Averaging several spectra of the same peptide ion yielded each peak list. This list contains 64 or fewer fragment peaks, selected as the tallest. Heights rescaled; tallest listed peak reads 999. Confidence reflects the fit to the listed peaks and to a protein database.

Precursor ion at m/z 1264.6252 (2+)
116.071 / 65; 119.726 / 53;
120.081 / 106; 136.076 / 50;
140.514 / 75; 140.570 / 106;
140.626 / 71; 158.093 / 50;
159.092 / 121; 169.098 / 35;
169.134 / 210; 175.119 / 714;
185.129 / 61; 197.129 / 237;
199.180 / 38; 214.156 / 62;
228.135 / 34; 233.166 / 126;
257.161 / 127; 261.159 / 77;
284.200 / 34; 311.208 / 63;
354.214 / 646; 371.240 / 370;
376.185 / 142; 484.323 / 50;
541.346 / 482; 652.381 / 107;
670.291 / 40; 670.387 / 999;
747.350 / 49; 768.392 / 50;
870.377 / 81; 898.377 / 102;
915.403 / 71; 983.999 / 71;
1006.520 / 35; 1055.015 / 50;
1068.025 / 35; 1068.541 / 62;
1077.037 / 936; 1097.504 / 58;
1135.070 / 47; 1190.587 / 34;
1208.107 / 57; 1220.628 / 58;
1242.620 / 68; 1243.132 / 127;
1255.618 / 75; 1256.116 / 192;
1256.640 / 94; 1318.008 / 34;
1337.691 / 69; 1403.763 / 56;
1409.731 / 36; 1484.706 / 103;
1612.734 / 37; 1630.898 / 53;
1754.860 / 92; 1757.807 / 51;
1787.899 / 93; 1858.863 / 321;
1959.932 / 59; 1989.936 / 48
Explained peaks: 175.119 is y1 +R, 371.240 is y3 +PV, 484.323 is y4 +I, 541.346 is y5 +G, 670.387 is y6 +E, 1403.763 is y13, 1630.898 is y15 +NL, 983.999 is y19 2+, 1077.037 is y20 2+ +W, 261.159 is b2 +LF, 376.185 is b3 +D, 747.350 is b7, 898.377 is b8 +E[+21.9819], 1858.863 is b17, 158.093 is y1-NH3, 257.161 is y2-NH3, 354.214 is y3-NH3, 652.381 is y6-H2O, 768.392 is y7-NH3, 1068.025 is y20-H2O 2+, 1068.541 is y20-NH3 2+, 233.166 is a2, 870.377 is a8, 1255.618 is precursor-H2O 2+, 1256.116 is precursor-NH3 2+, 169.134 is internal PV-CO, 185.129 is internal LA, 197.129 is internal PV, 228.135 is internal NL, 120.081 is immonium F, 136.076 is immonium Y, 159.092 is immonium W
Peptide candidates: {"LFDWGGAENLAYATLVDEGIPVR plus a sodium ion in place of a proton (+21.982 Da), site not determined": 0.99}
Protein match: 2-oxoglutarate dehydrogenase E1 component (sucA, P0AFG3) | Location: 590-612 | Species: Escherichia coli

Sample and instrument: The sample is from Escherichia coli. The fragmentation method was HCD.